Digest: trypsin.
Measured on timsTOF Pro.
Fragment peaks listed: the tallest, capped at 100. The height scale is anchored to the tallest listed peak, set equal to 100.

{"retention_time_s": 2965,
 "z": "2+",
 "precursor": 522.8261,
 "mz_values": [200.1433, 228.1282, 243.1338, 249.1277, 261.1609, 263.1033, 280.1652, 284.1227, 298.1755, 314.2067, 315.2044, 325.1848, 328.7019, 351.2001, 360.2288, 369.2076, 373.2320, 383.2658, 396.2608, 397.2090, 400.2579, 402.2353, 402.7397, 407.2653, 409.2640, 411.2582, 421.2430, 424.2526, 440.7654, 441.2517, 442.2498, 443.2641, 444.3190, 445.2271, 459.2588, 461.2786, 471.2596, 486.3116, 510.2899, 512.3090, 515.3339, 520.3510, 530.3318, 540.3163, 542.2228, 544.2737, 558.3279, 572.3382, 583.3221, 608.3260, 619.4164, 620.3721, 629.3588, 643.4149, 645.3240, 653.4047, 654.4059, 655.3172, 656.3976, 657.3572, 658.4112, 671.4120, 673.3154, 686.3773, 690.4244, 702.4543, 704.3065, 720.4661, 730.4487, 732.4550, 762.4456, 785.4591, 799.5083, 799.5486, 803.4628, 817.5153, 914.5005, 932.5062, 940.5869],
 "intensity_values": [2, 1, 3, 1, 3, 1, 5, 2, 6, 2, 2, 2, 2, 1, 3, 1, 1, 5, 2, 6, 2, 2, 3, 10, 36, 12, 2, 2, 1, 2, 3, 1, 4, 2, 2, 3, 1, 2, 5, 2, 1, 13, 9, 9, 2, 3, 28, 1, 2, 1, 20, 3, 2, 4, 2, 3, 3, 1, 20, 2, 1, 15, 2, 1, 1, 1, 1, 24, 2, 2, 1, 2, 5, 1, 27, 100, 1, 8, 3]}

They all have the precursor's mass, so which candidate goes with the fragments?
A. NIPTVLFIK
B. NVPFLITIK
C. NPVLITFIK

A, namely NIPTVLFIK. Matched b and y ions by option: 8 for A, 1 for B and 3 for C.

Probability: 99%
Fragment matches: y3 (407.27); y4 (520.35); y5 (619.42); y6 (720.47); y7 (817.52); y7 2+ (409.26); b3 (325.18); b7 (785.46); y6-H2O (702.45); y7-H2O (799.51); y7-H2O 2+ (400.26); b6-H2O (620.37); a2 (200.14); int LF (261.16); int PTV-H2O (280.17); int PTV (298.18); int TVL (314.21); int VLF (360.23); int IPTV (411.26); int TVLF (461.28); int PTVLF (558.33); int PTVLFI (671.41)